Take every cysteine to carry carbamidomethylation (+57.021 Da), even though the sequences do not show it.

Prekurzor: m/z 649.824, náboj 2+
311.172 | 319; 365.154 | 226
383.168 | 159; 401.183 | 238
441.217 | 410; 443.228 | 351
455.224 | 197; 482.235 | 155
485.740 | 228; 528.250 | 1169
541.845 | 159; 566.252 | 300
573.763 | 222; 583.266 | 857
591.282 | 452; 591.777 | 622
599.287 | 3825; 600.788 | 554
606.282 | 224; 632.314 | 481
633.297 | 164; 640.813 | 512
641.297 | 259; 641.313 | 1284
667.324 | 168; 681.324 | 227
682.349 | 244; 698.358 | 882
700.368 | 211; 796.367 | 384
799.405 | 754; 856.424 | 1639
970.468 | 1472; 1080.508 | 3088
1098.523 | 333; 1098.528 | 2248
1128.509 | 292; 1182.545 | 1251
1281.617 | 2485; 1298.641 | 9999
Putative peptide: VTQNGTVASHER
Reliability: firm
Lower-ranked matches: none found
Calculated monoisotopic mass: 1297.6375 Da | Matched intensity: 80% | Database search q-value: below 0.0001 | Residues the ladder does not order: V1-T2, H10-R12
Assigned peaks: {"parent": 1298.641, "y(5)": 599.287, "y(10)-H2O": 1080.508, "y(10)": 1098.528, "y(8)": 856.424, "y(9)": 970.468, "parent-NH3 2+": 641.313, "y(11)-NH3": 1182.545, "y(4)": 528.250, "y(6)": 698.358, "y(7)": 799.405, "y(11)-NH3 2+": 591.777, "parent-H2O 2+": 640.813, "y(11)-H2O 2+": 591.282, "y(3)": 441.217, "b(4)": 443.228, "b(3)-H2O": 311.172, "b(7)-H2O": 682.349, "y(9) 2+": 485.740, "y(6)-NH3": 681.324, "b(7)": 700.368, "b(5)-H2O": 482.235}

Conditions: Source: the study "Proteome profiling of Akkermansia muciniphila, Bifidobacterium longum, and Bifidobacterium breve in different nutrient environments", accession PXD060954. The sample was taken from Akkermansia muciniphila ATCC BAA-835. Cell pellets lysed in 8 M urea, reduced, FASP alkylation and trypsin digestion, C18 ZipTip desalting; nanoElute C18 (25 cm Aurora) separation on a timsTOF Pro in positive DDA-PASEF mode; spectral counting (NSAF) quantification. Sample details: strain: ATCC BAA-835; treatment: monoculture; medium: BHI base medium; material: cell pellet; time: 24 h. Protease used: trypsin. Spectra from timsTOF Pro.